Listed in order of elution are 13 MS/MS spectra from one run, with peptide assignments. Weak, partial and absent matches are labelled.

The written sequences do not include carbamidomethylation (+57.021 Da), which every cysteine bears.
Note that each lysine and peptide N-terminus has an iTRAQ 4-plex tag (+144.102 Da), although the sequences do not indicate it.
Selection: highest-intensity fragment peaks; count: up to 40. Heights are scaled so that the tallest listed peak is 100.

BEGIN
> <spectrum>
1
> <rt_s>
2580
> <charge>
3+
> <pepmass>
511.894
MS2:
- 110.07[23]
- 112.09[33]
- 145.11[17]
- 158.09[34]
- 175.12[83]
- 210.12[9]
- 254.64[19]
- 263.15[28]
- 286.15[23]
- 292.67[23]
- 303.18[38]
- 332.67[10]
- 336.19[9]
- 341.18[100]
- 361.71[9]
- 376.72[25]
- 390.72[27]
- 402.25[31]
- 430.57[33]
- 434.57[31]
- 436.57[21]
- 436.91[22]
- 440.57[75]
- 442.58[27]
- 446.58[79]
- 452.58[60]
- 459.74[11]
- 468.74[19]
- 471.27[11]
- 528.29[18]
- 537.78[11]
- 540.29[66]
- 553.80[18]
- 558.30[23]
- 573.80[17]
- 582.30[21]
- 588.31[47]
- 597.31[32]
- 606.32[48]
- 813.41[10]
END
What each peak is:
mz,ion
110.07,immonium H
112.09,immonium R-NH3
158.09,y1-NH3
175.12,y1
254.64,b3-NH3++
263.15,b3++
286.15,y3-NH3
303.18,y3
341.18,b5-H3PO4++
390.72,b6-H3PO4++
402.25,y4
471.27,y5-H3PO4
558.30,y6-H3PO4
Leading candidate: SHRSS(ph)VSS(ph)VGAR - weak, 60%; SHRS(ph)SVSS(ph)VGAR - very weak, 15%; SHRSS(ph)VS(ph)SVGAR - very weak, 10%; S(ph)HRSSVSS(ph)VGAR - very weak, 5%
The peaks do not settle the modification site.

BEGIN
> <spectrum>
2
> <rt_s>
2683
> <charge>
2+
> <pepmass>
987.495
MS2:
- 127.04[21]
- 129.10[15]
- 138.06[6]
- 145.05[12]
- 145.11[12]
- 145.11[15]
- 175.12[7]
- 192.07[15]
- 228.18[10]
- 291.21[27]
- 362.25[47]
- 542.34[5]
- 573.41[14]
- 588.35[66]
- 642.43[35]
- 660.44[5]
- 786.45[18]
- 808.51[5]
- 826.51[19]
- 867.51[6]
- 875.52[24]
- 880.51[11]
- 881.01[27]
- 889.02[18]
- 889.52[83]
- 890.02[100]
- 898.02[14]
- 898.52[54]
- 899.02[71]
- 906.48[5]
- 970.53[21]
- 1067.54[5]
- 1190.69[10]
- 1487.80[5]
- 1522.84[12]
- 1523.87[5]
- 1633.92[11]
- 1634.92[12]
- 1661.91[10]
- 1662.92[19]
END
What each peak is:
mz,ion
145.11,tag ion
291.21,y1
362.25,y2
573.41,b2
588.35,y4
642.43,b3-H3PO4
786.45,y6
906.48,b5-H3PO4
970.53,y8
Leading candidate: KRS(ph)PS(ph)PSPTPEAK - moderate, 75%; KRSPS(ph)PS(ph)PTPEAK - very weak, 15%; KRS(ph)PSPS(ph)PTPEAK - very weak, 5%
The peaks do not settle the modification site.

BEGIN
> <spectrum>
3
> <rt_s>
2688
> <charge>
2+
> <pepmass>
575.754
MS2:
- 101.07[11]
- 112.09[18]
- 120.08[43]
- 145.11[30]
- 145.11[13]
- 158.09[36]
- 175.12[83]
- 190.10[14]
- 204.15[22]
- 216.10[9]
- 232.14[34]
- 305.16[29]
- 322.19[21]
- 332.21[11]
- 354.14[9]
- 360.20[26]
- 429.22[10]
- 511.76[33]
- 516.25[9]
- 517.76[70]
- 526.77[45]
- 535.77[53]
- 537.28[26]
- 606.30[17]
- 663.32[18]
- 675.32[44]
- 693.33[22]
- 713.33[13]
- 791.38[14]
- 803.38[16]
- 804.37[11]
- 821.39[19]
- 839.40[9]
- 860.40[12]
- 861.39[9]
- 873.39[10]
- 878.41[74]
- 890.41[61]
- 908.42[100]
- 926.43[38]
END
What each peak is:
mz,ion
101.07,immonium Q
112.09,immonium R-NH3
120.08,immonium F
145.11,tag ion
158.09,y1-NH3
175.12,y1
204.15,a1
216.10,internal-QS
232.14,b1
305.16,y2-NH3
322.19,y2
332.21,a2
360.20,b2
429.22,b3-H2O
516.25,b4-H3PO4
526.77,precursor-H3PO4++
537.28,y4
606.30,y5-H3PO4
693.33,y6-H3PO4
821.39,y7-H3PO4
878.41,b7-H3PO4
Leading candidate: SQSS(ph)SQFR - strong, 90%; SQS(ph)SSQFR - very weak, 10%
The peaks do not settle the modification site.

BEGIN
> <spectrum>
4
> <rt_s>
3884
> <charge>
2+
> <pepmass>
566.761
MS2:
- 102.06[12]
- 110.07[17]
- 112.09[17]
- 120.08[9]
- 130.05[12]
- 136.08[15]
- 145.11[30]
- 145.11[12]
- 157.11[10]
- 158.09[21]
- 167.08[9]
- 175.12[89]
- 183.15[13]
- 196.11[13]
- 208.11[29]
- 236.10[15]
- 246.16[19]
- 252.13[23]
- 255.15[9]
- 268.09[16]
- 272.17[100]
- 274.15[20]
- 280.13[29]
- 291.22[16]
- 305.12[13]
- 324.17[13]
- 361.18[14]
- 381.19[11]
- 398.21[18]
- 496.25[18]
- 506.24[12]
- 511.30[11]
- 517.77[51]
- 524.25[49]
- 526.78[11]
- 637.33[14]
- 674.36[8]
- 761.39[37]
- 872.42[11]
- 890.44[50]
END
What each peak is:
mz,ion
102.06,immonium E
112.09,immonium R-NH3
136.08,immonium Y
145.11,tag ion
157.11,y1-H2O
158.09,y1-NH3
175.12,y1
246.16,a1
255.15,y2-NH3
272.17,y2
274.15,b1
361.18,b2
398.21,y4-H3PO4
496.25,a3
506.24,b3-H2O
511.30,y5-H3PO4
517.77,precursor-H3PO4++
524.25,b3
637.33,b4
674.36,y6-H3PO4
761.39,y7-H3PO4
Leading candidate: ESYIGS(ph)PR - very strong, 99%

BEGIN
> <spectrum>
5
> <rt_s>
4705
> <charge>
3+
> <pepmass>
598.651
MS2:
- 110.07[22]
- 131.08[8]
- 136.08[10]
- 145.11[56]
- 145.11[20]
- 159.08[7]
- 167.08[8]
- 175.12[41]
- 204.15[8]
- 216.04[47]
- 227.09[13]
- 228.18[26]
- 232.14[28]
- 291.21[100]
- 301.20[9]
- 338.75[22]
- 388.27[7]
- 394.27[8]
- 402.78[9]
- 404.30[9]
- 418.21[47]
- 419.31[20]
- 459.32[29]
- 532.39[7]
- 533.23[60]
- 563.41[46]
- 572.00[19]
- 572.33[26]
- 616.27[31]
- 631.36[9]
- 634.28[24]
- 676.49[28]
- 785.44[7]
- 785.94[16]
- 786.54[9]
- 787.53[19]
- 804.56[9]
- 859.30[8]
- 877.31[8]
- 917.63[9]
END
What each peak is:
mz,ion
136.08,immonium Y
145.11,tag ion
204.15,a1
216.04,immonium Y(ph)
232.14,b1
291.21,y1
338.75,y3++
394.27,y4-NH3++
402.78,y4++
418.21,b3
459.32,y5++
533.23,b4
563.41,y2
572.33,y6-NH3++
616.27,b5-H2O
631.36,y7++
634.28,b5
676.49,y3
786.54,y4-H2O
787.53,y4-NH3
804.56,y4
859.30,b6-H2O
877.31,b6
917.63,y5
Leading candidate: SADDTY(ph)LQLKK - very strong, 99%

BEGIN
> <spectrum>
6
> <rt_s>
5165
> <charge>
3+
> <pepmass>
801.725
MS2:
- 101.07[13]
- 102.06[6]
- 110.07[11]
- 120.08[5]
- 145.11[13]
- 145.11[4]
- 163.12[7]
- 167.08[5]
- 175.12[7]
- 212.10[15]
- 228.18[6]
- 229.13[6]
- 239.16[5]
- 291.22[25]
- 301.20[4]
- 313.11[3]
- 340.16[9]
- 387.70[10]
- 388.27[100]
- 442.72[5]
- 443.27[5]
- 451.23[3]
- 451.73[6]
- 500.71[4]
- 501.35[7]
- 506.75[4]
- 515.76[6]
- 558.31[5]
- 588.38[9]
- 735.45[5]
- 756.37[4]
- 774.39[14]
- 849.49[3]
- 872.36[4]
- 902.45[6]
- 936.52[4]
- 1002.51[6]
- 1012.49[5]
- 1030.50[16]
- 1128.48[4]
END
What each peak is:
mz,ion
101.07,immonium Q
120.08,immonium F
145.11,tag ion
212.10,internal-PN
291.22,y1
340.16,internal-QPN
387.70,b6-H3PO4++
388.27,y2
451.73,b7-H3PO4++
500.71,b7++
501.35,y3
515.76,b8-H3PO4++
558.31,b4-H3PO4
588.38,y4
735.45,y5
774.39,b6-H3PO4
849.49,y6
872.36,b6
902.45,b7-H3PO4
936.52,y7
1030.50,b8-H3PO4
1128.48,b8
Leading candidate: RTSS(ph)TDQQPNQSNFSLPK - weak, 50%; RTS(ph)STDQQPNQSNFSLPK - very weak, 25%; RT(ph)SSTDQQPNQSNFSLPK - very weak, 15%; RTSST(ph)DQQPNQSNFSLPK - very weak, 5%
The peaks do not settle the modification site.

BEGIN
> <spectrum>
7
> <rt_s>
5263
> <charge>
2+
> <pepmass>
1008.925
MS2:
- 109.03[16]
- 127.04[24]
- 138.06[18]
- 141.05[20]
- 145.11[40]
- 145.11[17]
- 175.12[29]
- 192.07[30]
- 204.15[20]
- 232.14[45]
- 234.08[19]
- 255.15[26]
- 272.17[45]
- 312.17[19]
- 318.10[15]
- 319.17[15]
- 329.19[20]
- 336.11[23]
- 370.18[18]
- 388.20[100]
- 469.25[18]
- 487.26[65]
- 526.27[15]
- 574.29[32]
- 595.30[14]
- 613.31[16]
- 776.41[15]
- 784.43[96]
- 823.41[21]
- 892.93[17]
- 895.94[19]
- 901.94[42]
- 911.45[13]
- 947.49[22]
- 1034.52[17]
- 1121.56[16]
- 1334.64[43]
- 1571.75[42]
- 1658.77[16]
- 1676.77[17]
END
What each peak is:
mz,ion
145.11,tag ion
175.12,y1
204.15,a1
232.14,b1
255.15,y2-NH3
272.17,y2
312.17,y3-NH3
319.17,b2
329.19,y3
388.20,b3-H3PO4
469.25,y5-H2O
487.26,y5
574.29,y6
784.43,y8
947.49,y9
1034.52,y10
1121.56,y11
1334.64,y14-H3PO4
Leading candidate: SSS(ph)VGSS(ph)SSYPISSAGPR - weak, 50%; SSS(ph)VGS(ph)SSSYPISSAGPR - very weak, 35%
The peaks do not settle the modification site.

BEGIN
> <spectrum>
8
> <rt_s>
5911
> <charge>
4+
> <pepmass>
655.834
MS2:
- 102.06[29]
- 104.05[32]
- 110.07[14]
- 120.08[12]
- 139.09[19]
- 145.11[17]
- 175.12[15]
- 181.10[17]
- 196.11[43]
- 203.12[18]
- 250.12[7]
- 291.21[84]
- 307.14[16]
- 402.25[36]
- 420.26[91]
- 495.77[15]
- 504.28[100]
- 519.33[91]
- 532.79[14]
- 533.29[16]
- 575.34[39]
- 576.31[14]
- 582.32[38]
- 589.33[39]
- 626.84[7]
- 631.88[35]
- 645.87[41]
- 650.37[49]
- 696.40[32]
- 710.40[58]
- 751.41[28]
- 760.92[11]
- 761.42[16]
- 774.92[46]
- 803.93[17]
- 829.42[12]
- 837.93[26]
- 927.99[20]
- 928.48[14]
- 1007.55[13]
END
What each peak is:
mz,ion
102.06,immonium E
104.05,immonium M
145.11,tag ion
291.21,y1
402.25,y2-H2O
420.26,y2
495.77,b8-NH3++
504.28,b8++
519.33,y3
532.79,b9++
533.29,b9++ isotope
589.33,b10++
645.87,b11++
650.37,y4
710.40,b12++
751.41,y5
774.92,b13++
837.93,b15-H3PO4++
1007.55,b8
Leading candidate: RRPGPSPDGLLEEGS(ph)PTMVEK - very strong, 98%

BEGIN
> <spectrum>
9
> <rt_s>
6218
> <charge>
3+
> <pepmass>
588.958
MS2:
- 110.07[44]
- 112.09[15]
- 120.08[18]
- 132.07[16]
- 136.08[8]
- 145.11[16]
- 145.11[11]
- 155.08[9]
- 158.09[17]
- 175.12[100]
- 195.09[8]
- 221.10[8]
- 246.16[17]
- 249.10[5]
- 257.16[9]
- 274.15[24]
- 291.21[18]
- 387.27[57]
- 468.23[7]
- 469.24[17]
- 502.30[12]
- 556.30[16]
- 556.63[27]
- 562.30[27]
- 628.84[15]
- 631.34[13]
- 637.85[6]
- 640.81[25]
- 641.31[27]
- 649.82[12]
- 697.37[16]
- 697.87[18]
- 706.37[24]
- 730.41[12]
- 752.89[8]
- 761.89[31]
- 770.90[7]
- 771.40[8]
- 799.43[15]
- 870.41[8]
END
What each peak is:
mz,ion
110.07,immonium H
112.09,immonium R-NH3
120.08,immonium F
145.11,tag ion
155.08,internal-GP
158.09,y1-NH3
175.12,y1
195.09,internal-HG
246.16,a1
257.16,y2-NH3
274.15,b1
387.27,y3
468.23,b3
469.24,b7-H3PO4++
502.30,y4
556.30,precursor-H3PO4+++
556.63,precursor-H3PO4+++ isotope
628.84,y11-H3PO4++
631.34,y5
640.81,b10-H3PO4++
641.31,b10-H3PO4++ isotope
697.37,y12-H3PO4++
697.87,y12-H3PO4++ isotope
730.41,y6
799.43,y7-H3PO4
Leading candidate: EHGPFRS(ph)VEDLVR - very strong, 99%

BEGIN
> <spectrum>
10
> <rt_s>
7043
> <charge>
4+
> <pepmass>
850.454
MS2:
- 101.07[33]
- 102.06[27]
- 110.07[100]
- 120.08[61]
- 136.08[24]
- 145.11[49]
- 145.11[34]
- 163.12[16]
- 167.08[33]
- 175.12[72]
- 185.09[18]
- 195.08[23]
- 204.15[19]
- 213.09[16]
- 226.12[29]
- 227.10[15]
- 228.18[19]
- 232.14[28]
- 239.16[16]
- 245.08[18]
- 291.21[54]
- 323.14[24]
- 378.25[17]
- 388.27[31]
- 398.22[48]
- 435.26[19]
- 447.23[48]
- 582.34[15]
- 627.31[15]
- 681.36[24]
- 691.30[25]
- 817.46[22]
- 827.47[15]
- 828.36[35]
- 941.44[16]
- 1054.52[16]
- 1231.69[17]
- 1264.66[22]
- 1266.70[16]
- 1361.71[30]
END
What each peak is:
mz,ion
101.07,immonium Q
102.06,immonium E
110.07,immonium H
120.08,immonium F
145.11,tag ion
175.12,y1
204.15,a1
226.12,internal-PQ
232.14,b1
245.08,internal-ED
398.22,b3-H3PO4
447.23,y4
582.34,internal-DKPP
681.36,y12++
691.30,y6
817.46,y13++
827.47,internal-PQKLTD
828.36,y7
941.44,y8
1054.52,y9
1264.66,y11
1361.71,y12
Leading candidate: SPS(ph)PQFAPQKLTDKPPLLIHEDNSAR - strong, 85%

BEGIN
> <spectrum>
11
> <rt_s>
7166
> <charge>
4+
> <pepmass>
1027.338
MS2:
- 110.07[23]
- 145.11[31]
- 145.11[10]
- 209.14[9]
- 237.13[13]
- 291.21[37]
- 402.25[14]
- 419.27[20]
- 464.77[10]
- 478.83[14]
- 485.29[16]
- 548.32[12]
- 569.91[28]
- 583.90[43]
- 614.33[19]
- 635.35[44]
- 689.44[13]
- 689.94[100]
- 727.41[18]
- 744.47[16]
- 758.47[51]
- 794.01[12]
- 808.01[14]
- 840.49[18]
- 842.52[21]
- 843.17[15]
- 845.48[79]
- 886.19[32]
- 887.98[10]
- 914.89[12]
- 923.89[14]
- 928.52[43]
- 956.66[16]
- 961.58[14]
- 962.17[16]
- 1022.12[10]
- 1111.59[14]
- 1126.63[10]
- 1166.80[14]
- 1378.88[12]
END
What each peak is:
mz,ion
110.07,immonium H
145.11,tag ion
209.14,internal-HV-CO
237.13,internal-HV
291.21,y1
402.25,y2-NH3
419.27,y2
464.77,y7-H3PO4++
478.83,b5++
485.29,internal-PKD
548.32,y3
583.90,b7++
614.33,internal-EPKD
635.35,y4
689.94,b9++
727.41,internal-PKDEI
758.47,b10++
808.01,b11++
840.49,internal-PKDEIL
842.52,b12-H2O++
843.17,b18+++
845.48,y6
886.19,b19+++
923.89,b20+++
928.52,y7-H3PO4
956.66,b5
961.58,b21+++
1022.12,b15++
1126.63,y9-H3PO4
1166.80,b7
1378.88,b9
Leading candidate: IGPKKPLPDHVSIVEPKDEILPTT(ph)PISEQK - very strong, 98%

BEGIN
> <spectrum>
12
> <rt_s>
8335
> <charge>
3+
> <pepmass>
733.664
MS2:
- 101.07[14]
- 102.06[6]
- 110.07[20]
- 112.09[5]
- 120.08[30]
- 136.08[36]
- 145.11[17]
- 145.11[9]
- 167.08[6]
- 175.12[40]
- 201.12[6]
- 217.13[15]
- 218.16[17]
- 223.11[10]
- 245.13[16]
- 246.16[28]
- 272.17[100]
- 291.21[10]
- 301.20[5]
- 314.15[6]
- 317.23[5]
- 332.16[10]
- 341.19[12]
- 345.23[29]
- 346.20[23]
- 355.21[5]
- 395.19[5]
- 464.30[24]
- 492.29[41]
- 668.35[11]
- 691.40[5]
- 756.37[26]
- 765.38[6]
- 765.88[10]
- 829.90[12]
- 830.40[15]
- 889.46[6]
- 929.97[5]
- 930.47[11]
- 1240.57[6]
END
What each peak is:
mz,ion
101.07,immonium Q
102.06,immonium E
112.09,immonium R-NH3
120.08,immonium F
136.08,immonium Y
145.11,tag ion
175.12,y1
217.13,internal-FP-CO
218.16,a1
245.13,internal-FP
246.16,b1
272.17,y2
314.15,internal-PFS-H2O
317.23,a2
332.16,internal-PFS
341.19,y3-H3PO4
345.23,b2
346.20,y6-H3PO4++
395.19,y6++
464.30,a3
492.29,b3
691.40,y6-H3PO4
Leading candidate: TVFPFSYQES(ph)PPRS(ph)PR - moderate, 75%; TVFPFS(ph)YQESPPRS(ph)PR - very weak, 15%
The peaks do not settle the modification site.

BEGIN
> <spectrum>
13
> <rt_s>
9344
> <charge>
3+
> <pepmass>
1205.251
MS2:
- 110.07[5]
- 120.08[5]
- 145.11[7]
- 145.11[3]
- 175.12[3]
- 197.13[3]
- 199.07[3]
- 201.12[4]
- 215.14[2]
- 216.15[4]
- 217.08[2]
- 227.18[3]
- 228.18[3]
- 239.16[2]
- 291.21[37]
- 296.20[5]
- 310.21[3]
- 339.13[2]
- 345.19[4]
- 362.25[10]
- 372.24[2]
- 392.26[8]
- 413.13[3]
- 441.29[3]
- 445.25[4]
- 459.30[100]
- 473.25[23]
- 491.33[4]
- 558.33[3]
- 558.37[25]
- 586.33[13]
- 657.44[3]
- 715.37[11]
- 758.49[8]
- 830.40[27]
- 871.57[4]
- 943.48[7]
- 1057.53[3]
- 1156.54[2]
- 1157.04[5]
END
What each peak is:
mz,ion
145.11,tag ion
197.13,internal-VP
199.07,internal-ES-H2O
201.12,internal-TV
215.14,internal-IT
216.15,b1
217.08,internal-ES
227.18,internal-LL
291.21,y1
296.20,internal-VVP
345.19,b2
362.25,y2
441.29,y3-H2O
445.25,a3
459.30,y3
473.25,b3
558.33,a4
558.37,y4
586.33,b4
657.44,y5
715.37,b5
758.49,y6
830.40,b6
871.57,y7
943.48,b7
1057.53,b8
Leading candidate: AEQIEDINNTGTESASEEGDDS(ph)LLITVVPAK - very weak, 35%; AEQIEDINNTGTESAS(ph)EEGDDSLLITVVPAK - very weak, 20%; AEQIEDINNTGTES(ph)ASEEGDDSLLITVVPAK - very weak, 20%; AEQIEDINNT(ph)GTESASEEGDDSLLITVVPAK - very weak, 15%
The peaks do not settle the modification site.

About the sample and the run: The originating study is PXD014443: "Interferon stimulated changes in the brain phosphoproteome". Sampled organism(s): Mus musculus. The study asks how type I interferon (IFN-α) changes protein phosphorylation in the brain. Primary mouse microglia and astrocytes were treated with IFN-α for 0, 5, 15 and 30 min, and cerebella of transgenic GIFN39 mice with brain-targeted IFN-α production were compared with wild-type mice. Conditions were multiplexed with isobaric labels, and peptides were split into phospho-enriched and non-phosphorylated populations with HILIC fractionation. Urea/thiourea lysis, reduction/alkylation, trypsin digestion, 4-plex iTRAQ labelling, phosphopeptide enrichment into single, multi and non-phosphorylated pools, offline HILIC fractionation (10 fractions), DDA on Q Exactive Plus. The sample: material: primary astrocytes; extract: singly phosphorylated peptides; fraction: 2. Enzymatic digestion was performed using trypsin.